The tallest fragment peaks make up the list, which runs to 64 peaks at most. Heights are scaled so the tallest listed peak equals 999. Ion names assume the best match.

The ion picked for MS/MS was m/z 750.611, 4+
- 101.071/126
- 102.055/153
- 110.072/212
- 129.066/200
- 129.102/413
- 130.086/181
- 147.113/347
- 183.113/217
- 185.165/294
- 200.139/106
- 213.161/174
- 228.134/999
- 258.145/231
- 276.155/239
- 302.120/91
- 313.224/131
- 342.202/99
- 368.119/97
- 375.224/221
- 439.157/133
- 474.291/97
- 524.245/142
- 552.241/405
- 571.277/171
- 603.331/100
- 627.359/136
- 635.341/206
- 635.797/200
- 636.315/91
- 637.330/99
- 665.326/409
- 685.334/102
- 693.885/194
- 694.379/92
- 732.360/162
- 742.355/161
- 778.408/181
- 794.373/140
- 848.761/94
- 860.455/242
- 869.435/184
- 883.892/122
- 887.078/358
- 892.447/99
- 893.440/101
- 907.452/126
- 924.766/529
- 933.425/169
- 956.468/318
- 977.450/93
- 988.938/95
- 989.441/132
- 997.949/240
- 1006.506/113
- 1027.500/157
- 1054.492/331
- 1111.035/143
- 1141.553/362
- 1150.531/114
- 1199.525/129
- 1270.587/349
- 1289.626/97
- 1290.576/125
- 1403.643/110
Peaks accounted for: 101.07 a2, 102.06 immonium E, 110.07 immonium H, 129.07 b2, 129.10 y1-18, 130.09 y1-17, 147.11 y1, 185.17 internal VL-28, 200.14 a3, 213.16 internal VL, 228.13 b3, 258.15 y2-18, 276.16 y2, 342.20 internal IEV, 368.12 internal DDH, 375.22 y3, 439.16 internal ADDH, 474.29 y4, 571.28 y10^2, 603.33 y5, 635.80 y11^2, 685.33 y12^2, 742.36 y13^2, 869.44 y7, 883.89 y16^2, 887.08 y24^3, 892.45 b9, 924.77 y25^3, 933.43 y17^2, 956.47 y8, 988.94 y18-18^2, 989.44 y18-17^2, 997.95 y18^2, 1027.50 y9, 1054.49 y19^2, 1111.04 y20^2, 1141.55 y10, 1270.59 y11
Putative peptide: AGVLADDHLIEVN[-17.0265]GENVENASHEEVVEK
Confidence: leaning, 65%
Runners-up: AGVLADDHLIEVNGEN[-17.0265]VENASHEEVVEK - doubtful, 5%
Same sequence; the site is what is uncertain.
Observed mass: 2998.415 Da

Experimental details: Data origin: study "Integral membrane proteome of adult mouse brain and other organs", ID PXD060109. The sample was taken from Mus musculus. Conditions of this sample: genotype: wild type; material: kidney; extract: integral membrane fraction (carbonate-extracted); time: adult. The enzyme used for digestion was trypsin.